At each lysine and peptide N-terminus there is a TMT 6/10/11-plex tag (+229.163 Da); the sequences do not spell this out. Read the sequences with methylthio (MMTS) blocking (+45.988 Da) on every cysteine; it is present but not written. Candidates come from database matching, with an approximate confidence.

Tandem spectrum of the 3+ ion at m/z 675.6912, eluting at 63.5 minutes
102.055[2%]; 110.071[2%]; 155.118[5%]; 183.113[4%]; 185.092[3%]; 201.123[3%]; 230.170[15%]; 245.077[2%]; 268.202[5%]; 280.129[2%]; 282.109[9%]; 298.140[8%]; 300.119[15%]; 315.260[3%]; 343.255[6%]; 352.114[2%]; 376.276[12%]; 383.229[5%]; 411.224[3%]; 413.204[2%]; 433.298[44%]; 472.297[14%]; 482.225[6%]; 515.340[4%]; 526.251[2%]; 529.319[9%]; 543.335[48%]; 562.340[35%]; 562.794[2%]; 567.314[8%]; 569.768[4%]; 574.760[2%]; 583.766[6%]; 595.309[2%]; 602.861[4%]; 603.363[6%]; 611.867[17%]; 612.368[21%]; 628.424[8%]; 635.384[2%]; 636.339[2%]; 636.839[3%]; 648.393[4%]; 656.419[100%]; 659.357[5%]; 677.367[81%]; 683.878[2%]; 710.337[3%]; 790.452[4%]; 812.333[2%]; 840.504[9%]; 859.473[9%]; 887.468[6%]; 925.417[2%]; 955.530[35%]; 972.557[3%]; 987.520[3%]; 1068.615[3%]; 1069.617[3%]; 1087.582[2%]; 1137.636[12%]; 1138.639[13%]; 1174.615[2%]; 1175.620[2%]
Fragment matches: {"y1+ +K": 376.276, "y2+ +G": 433.298, "y3+ +E": 562.340, "y4+ +D": 677.367, "y5+ +I": 790.452, "b1+ +I": 343.255, "b2+ +E": 472.297, "b3+ +A": 543.335, "b4+ +L": 656.419, "b6+ +PS": 840.504, "b7+ +D": 955.530, "b8+ +I": 1068.615, "y4-H2O+": 659.357, "y6-H3PO4+": 859.473, "y7-H3PO4+": 972.557, "y8-H3PO4+": 1087.582, "y9-H3PO4+": 1174.615, "y10-H3PO4++": 636.339, "b9-H3PO4+": 1137.636, "a1+": 315.260, "a3+": 515.340, "a4+": 628.424, "int. PS": 185.092, "int. DE": 245.077, "int. PSD-H2O": 282.109, "int. PSD": 300.119, "int. EALP": 411.224, "int. LPSD": 413.204, "imm. E": 102.055, "cleaved tag": 230.170, "y10-H3PO4++ isotope": 636.839, "b8+ isotope": 1069.617, "b9-H3PO4+ isotope": 1138.639, "y9-H3PO4+ isotope": 1175.620}
Candidate sequences:
1) IEALPSDIS[Phospho]IDEGK - 99%
Modifications: phosphorylation on S9
Elemental formula: C80[13C]8H148N17[15N]2O32P
Monoisotopic mass: 2024.0484 Da
Precursor mass error: +1.6 ppm
Backbone bonds with an ion: 12 of 13
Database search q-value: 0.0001
Protein: Titin (Ttn, A2ASS6)
Organism: Mus musculus
Observed mass: 2024.052 Da

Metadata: The sample originates from Mus musculus. Sample conditions: strain: C57BL/6J; material: quadriceps muscle; extract: TiO2 phosphopeptide enrichment (acetyl-lysine flow-through); sex: male; mixed groups: young, aged, aged + Corylin, pooled reference. The sample was digested using trypsin. Instrument used: Orbitrap Fusion Lumos.